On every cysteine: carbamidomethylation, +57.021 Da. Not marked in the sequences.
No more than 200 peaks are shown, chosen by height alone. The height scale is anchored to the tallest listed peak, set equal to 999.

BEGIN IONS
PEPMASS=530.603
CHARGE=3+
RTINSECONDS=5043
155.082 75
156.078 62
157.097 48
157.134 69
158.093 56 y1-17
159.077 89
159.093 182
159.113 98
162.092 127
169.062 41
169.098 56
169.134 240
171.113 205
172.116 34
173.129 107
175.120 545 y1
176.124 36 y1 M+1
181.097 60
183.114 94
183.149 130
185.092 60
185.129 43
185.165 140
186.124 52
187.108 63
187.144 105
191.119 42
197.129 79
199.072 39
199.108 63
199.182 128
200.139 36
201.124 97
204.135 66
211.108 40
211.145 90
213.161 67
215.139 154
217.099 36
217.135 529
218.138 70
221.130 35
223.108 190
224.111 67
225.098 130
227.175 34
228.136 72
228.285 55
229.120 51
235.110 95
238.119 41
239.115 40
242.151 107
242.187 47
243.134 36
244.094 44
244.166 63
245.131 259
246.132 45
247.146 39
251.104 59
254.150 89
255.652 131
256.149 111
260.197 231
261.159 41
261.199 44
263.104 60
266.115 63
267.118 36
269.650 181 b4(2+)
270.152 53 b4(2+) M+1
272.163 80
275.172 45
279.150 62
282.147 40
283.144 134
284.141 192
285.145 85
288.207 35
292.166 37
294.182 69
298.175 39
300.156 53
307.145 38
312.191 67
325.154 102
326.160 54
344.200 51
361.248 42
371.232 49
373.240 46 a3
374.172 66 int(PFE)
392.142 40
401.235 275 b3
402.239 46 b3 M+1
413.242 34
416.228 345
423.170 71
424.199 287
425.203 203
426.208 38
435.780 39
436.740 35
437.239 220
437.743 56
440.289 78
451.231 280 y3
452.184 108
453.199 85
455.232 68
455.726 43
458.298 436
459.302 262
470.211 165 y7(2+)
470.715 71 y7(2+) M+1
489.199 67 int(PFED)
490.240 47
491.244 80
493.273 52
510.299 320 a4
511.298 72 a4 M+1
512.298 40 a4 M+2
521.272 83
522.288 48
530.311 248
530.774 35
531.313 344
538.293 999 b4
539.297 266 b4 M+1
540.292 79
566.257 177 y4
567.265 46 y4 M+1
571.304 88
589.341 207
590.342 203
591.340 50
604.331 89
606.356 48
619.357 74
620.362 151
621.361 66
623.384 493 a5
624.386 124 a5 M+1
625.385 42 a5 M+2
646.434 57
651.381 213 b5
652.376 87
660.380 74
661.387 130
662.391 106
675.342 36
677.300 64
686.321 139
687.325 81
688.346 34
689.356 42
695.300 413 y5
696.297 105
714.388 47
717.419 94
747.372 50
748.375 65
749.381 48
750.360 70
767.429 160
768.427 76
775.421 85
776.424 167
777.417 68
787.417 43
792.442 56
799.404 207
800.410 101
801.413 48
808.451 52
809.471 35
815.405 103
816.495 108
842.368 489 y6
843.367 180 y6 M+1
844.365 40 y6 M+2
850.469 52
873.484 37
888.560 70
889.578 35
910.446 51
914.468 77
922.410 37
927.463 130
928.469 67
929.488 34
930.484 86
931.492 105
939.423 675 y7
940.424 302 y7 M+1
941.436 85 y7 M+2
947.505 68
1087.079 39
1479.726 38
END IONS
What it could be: {"RLMHIPFEDFER": "high"}
Mods: none | Explained intensity: 31% | Neutral mass: 1588.787 Da | Residues the ladder does not order: R1-M3, F10-E11
Apparently also in the isolation window: EGPWMPTLK (2+), giving y2 260.197, y3 361.248, y4 458.298, y5 589.341, y6 775.421, y8 929.488

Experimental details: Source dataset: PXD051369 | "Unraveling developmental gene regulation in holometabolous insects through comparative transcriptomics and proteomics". Biological source: Bombyx mori. Sample conditions: material: whole animal; time: egg, freshly laid (white); stage: egg. Enzyme used for proteolysis: trypsin. Data were collected with HCD fragmentation on Orbitrap Exploris 480.